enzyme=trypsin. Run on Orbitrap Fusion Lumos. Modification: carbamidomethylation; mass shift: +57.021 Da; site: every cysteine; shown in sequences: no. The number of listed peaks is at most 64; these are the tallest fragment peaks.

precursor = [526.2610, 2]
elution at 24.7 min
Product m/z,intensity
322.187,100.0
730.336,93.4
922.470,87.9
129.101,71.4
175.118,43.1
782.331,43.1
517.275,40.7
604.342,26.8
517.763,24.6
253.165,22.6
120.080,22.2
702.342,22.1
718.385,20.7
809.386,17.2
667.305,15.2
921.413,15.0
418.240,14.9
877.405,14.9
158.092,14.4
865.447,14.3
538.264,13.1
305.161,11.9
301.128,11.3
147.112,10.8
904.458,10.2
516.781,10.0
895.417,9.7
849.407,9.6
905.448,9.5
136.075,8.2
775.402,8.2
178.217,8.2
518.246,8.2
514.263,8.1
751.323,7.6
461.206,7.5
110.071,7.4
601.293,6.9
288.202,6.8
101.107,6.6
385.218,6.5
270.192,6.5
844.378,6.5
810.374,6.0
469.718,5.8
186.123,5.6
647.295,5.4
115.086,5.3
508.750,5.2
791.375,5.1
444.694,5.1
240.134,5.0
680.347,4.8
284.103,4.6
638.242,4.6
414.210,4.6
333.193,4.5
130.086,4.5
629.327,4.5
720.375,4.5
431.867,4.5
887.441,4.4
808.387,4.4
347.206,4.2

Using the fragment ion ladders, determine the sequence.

The precursor is at m/z 526.2610, its charge is 2+, and its neutral mass is 1050.507 Da.

y series read C-terminus first; origin at water plus a proton (19.018):
y1 175.118: +156.100 = R
y2 322.187: +147.069 = F
y4 538.264: +216.077 = possibly D + T, or E + S
y5 667.305: +129.041 = E
y6 782.331: +115.026 = D
End of the y ladder to MH+: 269.18 = possibly L/I + R

b series | from N-terminus | start H+ (1.007):
b2 270.192: +269.185 = possibly L/I + R
b3 385.218: +115.026 = D
b4 514.263: +129.045 = E
b5 601.293: +87.030 = S
b6 730.336: +129.043 = E
b7 877.405: +147.069 = F
Subtract the last b ion from the whole peptide (MH+, less water): 156.10 = R

These steps get as far as [gap 269.185]DESEFR, leaving the gaps open.

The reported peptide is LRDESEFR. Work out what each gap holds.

- LR: calculated 269.185, observed 269.185
Total: 1050.509 Da calculated, 1050.507 Da from the precursor.

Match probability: 0.99
Peak labels:
175.118	y1 +R
322.187	y2 +F
538.264	y4 +SE
667.305	y5 +E
782.331	y6 +D
469.718	y7++ +R
270.192	b2 +LR
385.218	b3 +D
514.263	b4 +E
601.293	b5 +S
730.336	b6 +E
877.405	b7 +F
158.092	y1-NH3
305.161	y2-NH3
921.413	y7-NH3
461.206	y7-NH3++
253.165	b2-NH3
702.342	a6
849.407	a7
120.080	immonium F